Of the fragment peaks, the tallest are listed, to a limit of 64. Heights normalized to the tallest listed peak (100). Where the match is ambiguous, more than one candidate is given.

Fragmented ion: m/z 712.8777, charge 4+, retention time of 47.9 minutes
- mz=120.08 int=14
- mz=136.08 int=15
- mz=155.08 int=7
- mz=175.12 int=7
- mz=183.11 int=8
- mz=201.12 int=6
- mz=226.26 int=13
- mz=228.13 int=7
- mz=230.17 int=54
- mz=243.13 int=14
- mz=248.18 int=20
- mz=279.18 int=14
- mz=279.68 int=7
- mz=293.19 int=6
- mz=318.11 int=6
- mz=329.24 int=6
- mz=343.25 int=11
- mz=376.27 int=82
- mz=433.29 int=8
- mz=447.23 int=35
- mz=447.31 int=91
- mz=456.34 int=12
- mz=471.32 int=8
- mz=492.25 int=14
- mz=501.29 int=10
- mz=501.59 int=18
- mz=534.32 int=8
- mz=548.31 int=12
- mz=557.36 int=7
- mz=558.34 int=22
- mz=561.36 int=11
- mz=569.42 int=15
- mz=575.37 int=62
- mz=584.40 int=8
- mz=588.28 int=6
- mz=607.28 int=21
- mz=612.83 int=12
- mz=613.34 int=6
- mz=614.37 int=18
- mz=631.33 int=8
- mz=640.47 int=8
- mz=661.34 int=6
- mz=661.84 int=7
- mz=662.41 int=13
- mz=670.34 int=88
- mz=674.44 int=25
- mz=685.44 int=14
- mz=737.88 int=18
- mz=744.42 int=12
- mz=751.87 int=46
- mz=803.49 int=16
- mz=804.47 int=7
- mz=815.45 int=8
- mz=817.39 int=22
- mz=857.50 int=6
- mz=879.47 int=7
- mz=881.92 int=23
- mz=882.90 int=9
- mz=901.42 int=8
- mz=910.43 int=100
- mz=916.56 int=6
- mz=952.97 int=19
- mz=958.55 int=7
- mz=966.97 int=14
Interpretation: (tmt)-RGATELTHEDYMEGILEVQAK(tmt) - very strong, 99%
Modified residues: a TMT 6/10/11-plex tag on the N-terminus and a TMT 6/10/11-plex tag on K21; Molecular formula: C118[13C]8H204N30[15N]2O40S; Calculated monoisotopic mass: 2847.4842 Da; Precursor error: -0.9 ppm; Bond coverage: 15 of 20; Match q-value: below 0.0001; From protein: 26S proteasome regulatory subunit 6A (PSMC3, P17980); Residues: 410-430; Neutral mass: 2847.482 Da; Order not fixed by the main ion series: R1-E5, L16-E17
Annotation: 136.08 is imm. Y, 228.13 is internal VQ, 230.17 is cleaved tag, 243.13 is internal EL, 318.11 is internal MEG, 376.27 is y1, 447.23 is b10(3+), 447.31 is y2, 501.59 is b11(3+), 548.31 is b8(2+), 557.36 is y3-H2O, 558.34 is y3-NH3, 575.37 is y3, 588.28 is b13(3+), 607.28 is b14(3+), 612.83 is b9(2+), 661.34 is b10-H2O(2+), 661.84 is b10-H2O(2+) iso1, 670.34 is b10(2+), 674.44 is y4, 744.42 is b5, 751.87 is b11(2+), 817.39 is b12(2+), 857.50 is b6, 881.92 is b13(2+), 901.42 is b14-H2O(2+), 910.43 is b14(2+), 916.56 is y6, 958.55 is b7, 966.97 is b15(2+)

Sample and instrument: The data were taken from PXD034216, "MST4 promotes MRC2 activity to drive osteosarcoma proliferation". Species of origin: Homo sapiens. Sample conditions: strain: SaOS-2; material: osteosarcoma cells; tmt mix: MST4 overexpression and empty vector control, three replicates each. Protein cleavage by trypsin. Data were collected with HCD fragmentation on Orbitrap Fusion.